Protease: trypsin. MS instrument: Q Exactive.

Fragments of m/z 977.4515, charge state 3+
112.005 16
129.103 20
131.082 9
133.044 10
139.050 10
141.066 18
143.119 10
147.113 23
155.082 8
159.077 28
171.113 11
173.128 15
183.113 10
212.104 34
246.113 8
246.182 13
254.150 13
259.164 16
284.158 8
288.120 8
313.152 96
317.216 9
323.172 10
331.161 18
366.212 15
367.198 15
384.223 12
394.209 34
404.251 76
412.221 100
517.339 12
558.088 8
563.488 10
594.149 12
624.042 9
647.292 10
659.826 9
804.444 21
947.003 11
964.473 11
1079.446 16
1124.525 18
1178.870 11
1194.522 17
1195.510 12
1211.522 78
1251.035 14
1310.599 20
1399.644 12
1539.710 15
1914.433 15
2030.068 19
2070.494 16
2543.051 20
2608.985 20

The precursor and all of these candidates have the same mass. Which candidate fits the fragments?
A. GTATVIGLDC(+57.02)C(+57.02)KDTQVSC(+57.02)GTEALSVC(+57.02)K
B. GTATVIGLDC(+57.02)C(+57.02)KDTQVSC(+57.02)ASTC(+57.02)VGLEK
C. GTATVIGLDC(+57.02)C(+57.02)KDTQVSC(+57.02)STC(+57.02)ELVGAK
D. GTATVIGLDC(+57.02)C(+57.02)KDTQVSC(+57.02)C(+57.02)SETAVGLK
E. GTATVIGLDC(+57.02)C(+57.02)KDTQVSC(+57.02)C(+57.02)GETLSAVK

GTATVIGLDC(+57.02)C(+57.02)KDTQVSC(+57.02)C(+57.02)GETLSAVK, listed as E.

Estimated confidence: 99%
Fragment assignments: 129.103 is y1-H2O, 131.082 is a2, 133.044 is immonium C(cam), 141.066 is b2-H2O, 143.119 is internal IG-CO, 147.113 is y1, 159.077 is b2, 171.113 is internal IG, 212.104 is b3-H2O, 246.182 is y2, 288.120 is internal GET, 313.152 is b4-H2O, 317.216 is y3, 331.161 is b4, 394.209 is y8-NH3++, 404.251 is y4, 412.221 is b5-H2O, 517.339 is y5, 647.292 is y12-NH3++, 804.444 is y8, 964.473 is y9, 1124.525 is y10, 1194.522 is y21++, 1211.522 is y11, 1310.599 is y12, 1539.710 is y14